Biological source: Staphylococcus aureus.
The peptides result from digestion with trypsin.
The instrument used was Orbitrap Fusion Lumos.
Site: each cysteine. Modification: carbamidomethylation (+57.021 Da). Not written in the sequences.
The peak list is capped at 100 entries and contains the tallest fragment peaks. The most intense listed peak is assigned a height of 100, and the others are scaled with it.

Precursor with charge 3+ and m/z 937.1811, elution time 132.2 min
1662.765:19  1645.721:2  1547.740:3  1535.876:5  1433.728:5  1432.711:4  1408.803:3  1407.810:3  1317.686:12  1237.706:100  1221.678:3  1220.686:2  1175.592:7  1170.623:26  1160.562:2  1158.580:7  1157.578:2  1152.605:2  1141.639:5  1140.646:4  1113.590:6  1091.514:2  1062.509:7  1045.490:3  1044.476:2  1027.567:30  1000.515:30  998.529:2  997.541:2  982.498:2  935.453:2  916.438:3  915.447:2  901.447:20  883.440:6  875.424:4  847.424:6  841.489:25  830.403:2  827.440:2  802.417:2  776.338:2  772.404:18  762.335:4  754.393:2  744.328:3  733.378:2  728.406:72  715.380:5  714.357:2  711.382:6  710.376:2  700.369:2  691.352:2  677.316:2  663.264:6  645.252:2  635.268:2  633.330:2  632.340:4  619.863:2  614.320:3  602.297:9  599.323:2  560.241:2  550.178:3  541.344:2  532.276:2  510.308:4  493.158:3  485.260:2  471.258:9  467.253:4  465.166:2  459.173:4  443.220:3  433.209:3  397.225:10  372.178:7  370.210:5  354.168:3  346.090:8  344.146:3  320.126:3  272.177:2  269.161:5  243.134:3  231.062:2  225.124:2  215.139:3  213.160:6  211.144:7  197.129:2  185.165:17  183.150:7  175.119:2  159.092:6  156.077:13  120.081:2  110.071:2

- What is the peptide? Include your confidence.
  * ELELFTNSQLVGAGLPLWLPNGATIR (99%)

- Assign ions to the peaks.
  175.119 y1, 728.406 y7, 841.489 y8, 1027.567 y9, 1140.646 y10, 1237.706 y11, 1407.810 y13, 1535.876 y15, 243.134 b2, 372.178 b3, 485.260 b4, 733.378 b6, 847.424 b7, 1062.509 b9, 1175.592 b10, 711.382 y7-NH3, 1220.686 y11-NH3, 225.124 b2-H2O, 354.168 b3-H2O, 467.253 b4-H2O, 614.320 b5-H2O, 830.403 b7-NH3, 916.438 b8-H2O, 1045.490 b9-NH3, 1157.578 b10-H2O, 1158.580 b10-NH3, 215.139 a2, 183.150 internal LP-CO, 185.165 internal LV-CO, 211.144 internal LP, 213.160 internal LV, 397.225 internal PLW, 510.308 internal LPLW, 120.081 Imm-F, 159.092 Imm-W, 1141.639 y10 isotope, 1408.803 y13 isotope

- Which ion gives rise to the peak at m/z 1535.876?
  m/z 1535.876 represents y15, namely the last 15 residues (GAGLPLWLPNGATIR), charge 1+.

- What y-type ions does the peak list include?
  y1, y7, y8, y9, y10, y11, y13 and y15.

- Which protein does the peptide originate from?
  Threonine--tRNA ligase (thrS, P67584), residues 249 to 274.